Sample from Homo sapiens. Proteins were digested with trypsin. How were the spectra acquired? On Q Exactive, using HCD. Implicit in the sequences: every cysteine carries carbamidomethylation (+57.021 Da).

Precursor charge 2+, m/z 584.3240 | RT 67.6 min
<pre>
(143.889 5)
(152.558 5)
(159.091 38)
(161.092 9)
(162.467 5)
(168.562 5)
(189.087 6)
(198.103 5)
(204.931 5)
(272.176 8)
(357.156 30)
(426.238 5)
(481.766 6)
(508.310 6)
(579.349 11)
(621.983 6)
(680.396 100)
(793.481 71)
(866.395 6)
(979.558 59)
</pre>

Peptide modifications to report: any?
No reportable modification.

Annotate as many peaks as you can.
508.31 = y4, 579.35 = y5, 680.40 = y6, 793.48 = y7, 979.56 = y8, 189.09 = b2, 481.77 = y8-NH3^2, 357.16 = b3-H2O, 161.09 = a2, 159.09 = imm(W)

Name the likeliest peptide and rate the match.
STWLTAYVVK
ID confidence: 99%
Other possibilities: n/a

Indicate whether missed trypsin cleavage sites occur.
None present.